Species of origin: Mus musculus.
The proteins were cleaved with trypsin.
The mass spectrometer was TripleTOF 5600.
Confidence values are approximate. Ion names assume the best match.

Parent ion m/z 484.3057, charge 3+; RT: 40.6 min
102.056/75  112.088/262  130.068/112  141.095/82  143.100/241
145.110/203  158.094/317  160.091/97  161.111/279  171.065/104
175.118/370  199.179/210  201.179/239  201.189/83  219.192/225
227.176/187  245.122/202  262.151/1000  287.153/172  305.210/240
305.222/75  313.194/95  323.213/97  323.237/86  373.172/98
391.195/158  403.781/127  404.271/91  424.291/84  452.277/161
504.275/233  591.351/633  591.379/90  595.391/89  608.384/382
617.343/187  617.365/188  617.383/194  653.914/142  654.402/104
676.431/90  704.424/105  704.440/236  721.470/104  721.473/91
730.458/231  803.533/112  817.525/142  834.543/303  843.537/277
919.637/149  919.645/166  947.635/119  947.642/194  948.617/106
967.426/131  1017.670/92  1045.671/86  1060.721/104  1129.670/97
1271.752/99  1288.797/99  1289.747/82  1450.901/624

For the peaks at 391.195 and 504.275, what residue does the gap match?
The observed gap, 113.080, agrees with the residue mass of leucine or isoleucine (L/I), 113.084.

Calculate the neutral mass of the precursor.
Neutral mass: 1449.895 Da; formula: (m/z − 1.00728) × 3.

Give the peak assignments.
102.056 (immonium E); 112.088 (immonium R-NH3); 158.094 (y1-NH3); 175.118 (y1); 199.179 (int. LI-CO); 227.176 (int. LI); 245.122 (y2-NH3); 262.151 (y2); 391.195 (y3); 424.291 (a1); 452.277 (b1); 504.275 (y4); 591.351 (b2-NH3); 595.391 (b7^2); 608.384 (b2); 617.365 (y5); 704.440 (b3-NH3); 721.470 (b3); 730.458 (y6); 817.525 (b4-NH3); 834.543 (b4); 843.537 (y7); 919.645 (a5); 947.635 (b5); 1060.721 (b6); 1450.901 (p)

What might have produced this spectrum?
[iTRAQ8plex]-FRLILIESR
How sure: almost certain